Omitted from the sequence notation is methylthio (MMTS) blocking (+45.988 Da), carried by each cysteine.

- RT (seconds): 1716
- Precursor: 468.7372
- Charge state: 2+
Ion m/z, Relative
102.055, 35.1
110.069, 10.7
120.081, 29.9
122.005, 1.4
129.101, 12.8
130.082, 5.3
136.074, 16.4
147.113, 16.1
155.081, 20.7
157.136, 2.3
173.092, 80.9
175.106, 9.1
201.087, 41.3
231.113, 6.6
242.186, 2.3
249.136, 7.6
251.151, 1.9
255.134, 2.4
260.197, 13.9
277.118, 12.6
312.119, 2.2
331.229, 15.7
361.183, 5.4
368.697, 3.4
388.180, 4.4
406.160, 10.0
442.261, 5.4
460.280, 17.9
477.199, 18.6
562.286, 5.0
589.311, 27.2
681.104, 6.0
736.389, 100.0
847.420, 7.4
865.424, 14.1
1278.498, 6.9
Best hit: AEFEEALK
Reliability: 0.99
Modifications: none; Bond coverage: 7 of 7; Protein match: Thioredoxin (TXN, A0AAD8GJV9); Position in protein: 17-24; Peptide ends: one end was not made by the enzyme
Ions assigned:
147.113  y1
260.197  y2
331.229  y3
460.280  y4
589.311  y5
736.389  y6
368.697  y6²⁺
865.424  y7
201.087  b2
477.199  b4
129.101  y1-H2O
242.186  y2-H2O
442.261  y4-H2O
847.420  y7-H2O
173.092  a2
277.118  EF internal
406.160  EFE internal
102.055  immonium E
120.081  immonium F

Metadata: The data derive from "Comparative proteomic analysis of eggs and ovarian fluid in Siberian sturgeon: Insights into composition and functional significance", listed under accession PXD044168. The sample was obtained from Acipenser baerii. The sample was digested using trypsin. Instrument: Orbitrap Exploris 480.